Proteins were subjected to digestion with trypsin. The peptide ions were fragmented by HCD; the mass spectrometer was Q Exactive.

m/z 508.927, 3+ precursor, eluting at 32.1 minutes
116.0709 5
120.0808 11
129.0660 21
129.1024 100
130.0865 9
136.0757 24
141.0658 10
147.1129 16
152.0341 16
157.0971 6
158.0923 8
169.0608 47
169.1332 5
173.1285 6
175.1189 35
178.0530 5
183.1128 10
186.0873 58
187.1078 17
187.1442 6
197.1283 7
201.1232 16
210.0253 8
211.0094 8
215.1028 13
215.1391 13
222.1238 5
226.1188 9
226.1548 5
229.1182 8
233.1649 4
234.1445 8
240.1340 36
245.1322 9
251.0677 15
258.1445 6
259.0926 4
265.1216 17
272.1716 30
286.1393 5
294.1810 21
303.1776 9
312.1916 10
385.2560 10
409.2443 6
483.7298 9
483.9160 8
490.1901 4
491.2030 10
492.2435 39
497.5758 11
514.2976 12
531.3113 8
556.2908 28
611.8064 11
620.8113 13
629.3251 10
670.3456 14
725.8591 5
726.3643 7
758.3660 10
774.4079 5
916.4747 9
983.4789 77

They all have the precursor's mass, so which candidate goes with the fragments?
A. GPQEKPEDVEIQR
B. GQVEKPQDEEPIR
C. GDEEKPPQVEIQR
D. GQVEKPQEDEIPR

Select D (GQVEKPQEDEIPR).

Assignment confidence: 0.99
Peaks accounted for: 175.1189 y1, 272.1716 y2, 385.2560 y3, 514.2976 y4, 629.3251 y5, 758.3660 y6, 983.4789 y8, 492.2435 y8++, 556.2908 y9++, 620.8113 y10++, 670.3456 y11++, 186.0873 b2, 483.7298 y8-NH3++, 611.8064 y10-H2O++, 725.8591 y12-NH3++, 169.0608 b2-NH3, 158.0923 a2, 201.1232 VE-CO internal, 226.1188 PQ internal, 226.1548 KP internal, 229.1182 VE internal, 240.1340 EK-H2O internal, 258.1445 EK internal, 726.3643 y12-NH3++ 13C